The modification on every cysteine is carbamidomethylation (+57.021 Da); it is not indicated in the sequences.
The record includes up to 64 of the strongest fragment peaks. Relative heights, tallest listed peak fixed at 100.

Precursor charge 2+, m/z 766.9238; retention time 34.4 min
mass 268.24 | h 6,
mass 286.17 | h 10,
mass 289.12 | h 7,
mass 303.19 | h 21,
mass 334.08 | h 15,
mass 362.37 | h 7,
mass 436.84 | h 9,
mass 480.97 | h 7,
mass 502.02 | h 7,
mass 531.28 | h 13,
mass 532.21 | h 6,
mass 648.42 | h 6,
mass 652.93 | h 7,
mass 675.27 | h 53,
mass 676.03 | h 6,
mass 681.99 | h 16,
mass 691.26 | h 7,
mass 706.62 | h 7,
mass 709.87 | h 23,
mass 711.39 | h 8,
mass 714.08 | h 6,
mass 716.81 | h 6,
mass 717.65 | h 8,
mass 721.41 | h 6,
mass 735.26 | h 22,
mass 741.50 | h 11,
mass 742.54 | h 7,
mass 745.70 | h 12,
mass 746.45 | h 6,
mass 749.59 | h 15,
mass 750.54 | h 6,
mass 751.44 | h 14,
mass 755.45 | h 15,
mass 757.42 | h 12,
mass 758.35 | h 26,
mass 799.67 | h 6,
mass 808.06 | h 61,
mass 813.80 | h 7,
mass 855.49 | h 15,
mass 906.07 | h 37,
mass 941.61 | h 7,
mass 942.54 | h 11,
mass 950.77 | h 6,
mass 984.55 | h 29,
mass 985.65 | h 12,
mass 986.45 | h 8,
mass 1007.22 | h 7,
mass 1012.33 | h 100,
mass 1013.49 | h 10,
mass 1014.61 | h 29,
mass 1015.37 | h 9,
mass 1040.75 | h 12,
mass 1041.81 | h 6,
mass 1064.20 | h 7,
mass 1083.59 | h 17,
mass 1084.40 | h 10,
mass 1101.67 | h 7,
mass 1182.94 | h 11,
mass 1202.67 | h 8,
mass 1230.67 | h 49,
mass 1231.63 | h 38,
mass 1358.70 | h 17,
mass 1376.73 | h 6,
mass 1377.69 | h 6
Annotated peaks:
| m/z | ion |
|---|---|
| 286.17 | y(2)-NH3 |
| 303.19 | y(2) |
| 334.08 | b(3) |
| 436.84 | y(7)++ |
| 531.28 | y(4) |
| 681.99 | y(11)++ |
| 757.42 | b(7)-H2O |
| 855.49 | y(7)-NH3 |
| 984.55 | b(9)-H2O |
| 985.65 | b(9)-H2O isotope |
| 1083.59 | b(10)-H2O or y(9)-NH3 |
| 1101.67 | b(10) |
| 1202.67 | a(11) |
| 1230.67 | b(11) |
| 1231.63 | b(11) isotope |
| 1358.70 | b(12) |
Peptide call: VAYVVENARVEQR
Match confidence: confident
PTMs: none
Calculated monoisotopic mass: 1531.8107 Da
Mass error: +14.6 ppm
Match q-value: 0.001
Residues whose order the peaks leave open: V1-A2, V4-E6, N7-R9

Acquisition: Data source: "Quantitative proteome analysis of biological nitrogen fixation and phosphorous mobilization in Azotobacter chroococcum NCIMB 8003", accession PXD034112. Label-free quantitative proteomics of the free-living diazotroph Azotobacter chroococcum grown under nitrogen-fixing (diazotrophic) and/or phosphorus-mobilizing conditions. Cells were sampled at matched growth and consumption rates to compare proteome changes between conditions. The dataset was later reanalysed to test how statistical methods affect functional enrichment. Sample conditions: organism: Azotobacter chroococcum; strain: NCIMB 8003; material: cells. Peptides were produced with trypsin as the protease. Instrument used: Orbitrap Fusion. Fragmentation used: CID. Fragment m/z values are accurate only to about 0.5.